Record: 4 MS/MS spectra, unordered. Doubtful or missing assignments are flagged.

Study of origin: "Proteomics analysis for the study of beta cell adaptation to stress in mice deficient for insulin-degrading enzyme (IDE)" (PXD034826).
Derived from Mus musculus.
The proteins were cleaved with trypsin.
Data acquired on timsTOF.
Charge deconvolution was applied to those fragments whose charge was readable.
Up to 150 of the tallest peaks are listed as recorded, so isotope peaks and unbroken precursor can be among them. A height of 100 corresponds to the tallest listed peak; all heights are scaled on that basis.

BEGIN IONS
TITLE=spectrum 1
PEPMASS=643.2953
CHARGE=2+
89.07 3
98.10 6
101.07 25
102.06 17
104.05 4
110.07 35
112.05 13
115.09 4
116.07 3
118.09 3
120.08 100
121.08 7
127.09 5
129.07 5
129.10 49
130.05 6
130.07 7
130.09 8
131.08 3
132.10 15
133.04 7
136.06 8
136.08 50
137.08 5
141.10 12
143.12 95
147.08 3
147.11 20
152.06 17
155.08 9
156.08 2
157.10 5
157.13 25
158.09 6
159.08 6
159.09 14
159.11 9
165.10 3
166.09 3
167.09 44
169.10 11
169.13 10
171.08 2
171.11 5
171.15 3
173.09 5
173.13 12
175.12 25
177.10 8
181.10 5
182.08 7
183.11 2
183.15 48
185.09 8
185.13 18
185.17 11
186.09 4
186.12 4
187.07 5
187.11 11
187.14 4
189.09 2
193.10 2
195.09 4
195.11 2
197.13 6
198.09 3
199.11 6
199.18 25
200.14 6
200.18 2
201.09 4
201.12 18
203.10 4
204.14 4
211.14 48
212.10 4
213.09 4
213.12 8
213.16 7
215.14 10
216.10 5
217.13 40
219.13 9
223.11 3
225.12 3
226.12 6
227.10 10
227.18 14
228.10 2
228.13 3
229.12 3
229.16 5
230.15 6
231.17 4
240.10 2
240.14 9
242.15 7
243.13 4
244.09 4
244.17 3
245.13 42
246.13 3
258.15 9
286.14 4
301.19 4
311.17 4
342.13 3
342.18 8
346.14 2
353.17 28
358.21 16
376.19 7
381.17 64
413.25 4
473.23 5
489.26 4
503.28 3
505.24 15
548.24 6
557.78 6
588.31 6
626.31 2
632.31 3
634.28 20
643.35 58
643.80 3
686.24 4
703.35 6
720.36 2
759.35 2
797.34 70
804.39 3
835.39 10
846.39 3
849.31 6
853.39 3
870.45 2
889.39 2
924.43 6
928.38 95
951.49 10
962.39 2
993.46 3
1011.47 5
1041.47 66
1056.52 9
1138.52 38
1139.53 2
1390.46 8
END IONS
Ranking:
#1 FPLMYEENSR	firm
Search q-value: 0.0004 | Taxon: Mus musculus | Precursor neutral mass: 1284.576 Da
Matched peaks: y(1) (175.12) | y(3) (376.19) | y(4) (505.24) | y(5) (634.28) | y(6) (797.34) | y(7) (928.38) | y(8) (1041.47) | y(9) (1138.52) | b(2) (245.13) | b(3) (358.21) | b(4) (489.26) | y(1)-NH3 (158.09) | a(2) (217.13) | internal PLM (342.18) | imm E (102.06) | imm M (104.05) | imm F (120.08) | imm Y (136.08) | imm F isotope (121.08) | imm Y isotope (137.08) | b(2) isotope (246.13) | y(9) isotope (1139.53)

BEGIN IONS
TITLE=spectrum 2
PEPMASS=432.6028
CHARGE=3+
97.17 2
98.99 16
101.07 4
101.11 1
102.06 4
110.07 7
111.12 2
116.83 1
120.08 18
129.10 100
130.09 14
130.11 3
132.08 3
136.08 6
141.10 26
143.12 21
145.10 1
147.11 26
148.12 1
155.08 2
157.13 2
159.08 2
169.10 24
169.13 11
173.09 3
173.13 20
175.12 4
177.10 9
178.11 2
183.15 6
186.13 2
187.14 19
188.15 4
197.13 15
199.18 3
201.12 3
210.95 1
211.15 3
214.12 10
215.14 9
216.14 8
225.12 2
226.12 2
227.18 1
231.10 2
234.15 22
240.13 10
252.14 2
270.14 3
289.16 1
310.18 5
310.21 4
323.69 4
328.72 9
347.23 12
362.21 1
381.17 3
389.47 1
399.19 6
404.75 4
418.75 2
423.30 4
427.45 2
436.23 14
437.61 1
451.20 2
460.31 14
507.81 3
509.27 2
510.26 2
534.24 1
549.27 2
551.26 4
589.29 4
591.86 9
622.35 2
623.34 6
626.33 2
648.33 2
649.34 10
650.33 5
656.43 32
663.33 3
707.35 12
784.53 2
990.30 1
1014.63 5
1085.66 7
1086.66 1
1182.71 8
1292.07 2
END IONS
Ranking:
#1 LPATEKPVLLSK	firm
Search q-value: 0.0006 | Taxon: Mus musculus | Precursor neutral mass: 1294.787 Da
Matched peaks: y(1) (147.11) | y(2) (234.15) | y(3) (347.23) | y(4) (460.31) | y(6) (656.43) | y(6) 2+ (328.72) | y(7) (784.53) | y(9) (1014.63) | y(9) 2+ (507.81) | y(10) (1085.66) | y(11) (1182.71) | y(11) 2+ (591.86) | b(2) (211.15) | b(8) 2+ (418.75) | y(1)-H2O (129.10) | y(1)-NH3 (130.09) | y(2)-H2O (216.14) | b(6)-H2O (622.35) | b(6)-NH3 (623.34) | a(2) (183.15) | internal PAT-H2O (252.14) | internal PAT (270.14) | internal PVL (310.21) | internal PATE (399.19) | internal PVLL (423.30) | imm K (101.11) | imm E (102.06) | y(1)-H2O isotope (130.11) | y(1) isotope (148.12) | y(10) isotope (1086.66)

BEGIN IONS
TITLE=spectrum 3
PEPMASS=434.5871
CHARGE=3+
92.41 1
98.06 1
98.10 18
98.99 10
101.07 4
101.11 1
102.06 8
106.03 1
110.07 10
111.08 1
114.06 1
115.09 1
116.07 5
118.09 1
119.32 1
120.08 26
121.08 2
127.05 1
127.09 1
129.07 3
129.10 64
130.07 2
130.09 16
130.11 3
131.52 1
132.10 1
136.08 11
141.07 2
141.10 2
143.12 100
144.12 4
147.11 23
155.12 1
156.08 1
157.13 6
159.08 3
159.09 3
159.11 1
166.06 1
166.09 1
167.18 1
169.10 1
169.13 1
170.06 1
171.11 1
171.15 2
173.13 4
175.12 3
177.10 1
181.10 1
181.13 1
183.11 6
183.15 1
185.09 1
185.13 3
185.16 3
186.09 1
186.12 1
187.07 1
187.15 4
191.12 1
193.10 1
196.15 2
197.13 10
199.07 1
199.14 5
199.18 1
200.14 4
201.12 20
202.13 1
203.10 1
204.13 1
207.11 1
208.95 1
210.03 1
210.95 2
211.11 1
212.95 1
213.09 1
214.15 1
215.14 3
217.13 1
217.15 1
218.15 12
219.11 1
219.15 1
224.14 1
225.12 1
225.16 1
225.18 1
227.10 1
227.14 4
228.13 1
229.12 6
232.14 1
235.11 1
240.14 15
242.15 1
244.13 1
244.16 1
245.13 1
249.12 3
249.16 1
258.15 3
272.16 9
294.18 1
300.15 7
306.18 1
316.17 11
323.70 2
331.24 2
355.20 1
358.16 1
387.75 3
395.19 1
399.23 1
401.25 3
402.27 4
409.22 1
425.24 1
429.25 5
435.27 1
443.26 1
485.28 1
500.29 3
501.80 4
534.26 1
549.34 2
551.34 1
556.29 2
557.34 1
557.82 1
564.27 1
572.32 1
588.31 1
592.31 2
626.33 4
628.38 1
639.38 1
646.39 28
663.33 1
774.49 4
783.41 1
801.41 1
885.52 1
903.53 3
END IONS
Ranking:
#1 LDVAEPKLAFAK	good
#2 LDVAEKPLAFAK	speculative
#3 LDAVEPKLAFAK	speculative
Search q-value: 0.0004 | Taxon: Mus musculus | Precursor neutral mass: 1300.739 Da
Matched peaks under the best match: y(1) (147.11) | y(2) (218.15) | y(3) 2+ (183.11) | y(5) (549.34) | y(7) (774.49) | y(7) 2+ (387.75) | y(8) (903.53) | b(2) (229.12) | b(4) (399.23) | y(1)-H2O (129.10) | y(1)-NH3 (130.09) | y(2)-H2O (200.14) | y(8)-H2O (885.52) | y(8)-H2O 2+ (443.26) | b(2)-H2O (211.11) | b(8)-NH3 2+ (425.24) | a(2) (201.12) | internal VAE (300.15) | internal PKLAFA (628.38) | imm K (101.11) | imm E (102.06) | imm F (120.08) | imm F isotope (121.08) | y(1)-H2O isotope (130.11) | a(2) isotope (202.13)

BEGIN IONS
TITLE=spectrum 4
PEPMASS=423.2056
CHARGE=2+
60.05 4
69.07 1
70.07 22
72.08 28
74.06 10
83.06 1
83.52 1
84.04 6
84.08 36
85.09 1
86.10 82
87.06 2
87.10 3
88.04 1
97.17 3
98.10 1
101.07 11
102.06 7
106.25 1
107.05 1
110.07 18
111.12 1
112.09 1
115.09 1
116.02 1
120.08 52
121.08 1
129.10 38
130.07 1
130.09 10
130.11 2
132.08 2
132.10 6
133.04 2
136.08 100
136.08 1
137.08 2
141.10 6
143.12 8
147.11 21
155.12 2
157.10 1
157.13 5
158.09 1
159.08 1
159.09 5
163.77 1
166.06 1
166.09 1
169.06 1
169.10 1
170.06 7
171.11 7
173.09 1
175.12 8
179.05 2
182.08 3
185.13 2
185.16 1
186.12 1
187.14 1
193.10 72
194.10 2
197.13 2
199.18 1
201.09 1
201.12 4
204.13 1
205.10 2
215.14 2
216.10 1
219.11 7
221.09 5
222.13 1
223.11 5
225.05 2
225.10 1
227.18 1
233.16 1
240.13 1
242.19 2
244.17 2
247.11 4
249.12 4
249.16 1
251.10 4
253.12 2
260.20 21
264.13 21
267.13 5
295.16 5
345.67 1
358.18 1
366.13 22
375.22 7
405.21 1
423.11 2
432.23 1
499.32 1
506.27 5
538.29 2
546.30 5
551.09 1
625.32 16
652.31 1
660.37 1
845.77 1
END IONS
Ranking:
#1 GYSYDLK	fair
Precursor neutral mass: 844.397 Da
Matched peaks: y(1) (147.11) | y(2) (260.20) | y(3) (375.22) | y(4) (538.29) | y(5) (625.32) | b(2) (221.09) | y(1)-H2O (129.10) | y(1)-NH3 (130.09) | y(2)-H2O (242.19) | a(2) (193.10) | internal YS-CO (223.11) | internal YS (251.10) | internal SYD (366.13) | imm S (60.05) | imm K-NH3 (84.08) | imm L/I (86.10) | imm D (88.04) | imm Y (136.08) | imm K-NH3 isotope (85.09) | imm L/I isotope (87.10) | y(1)-H2O isotope (130.11) | imm Y isotope (137.08) | a(2) isotope (194.10)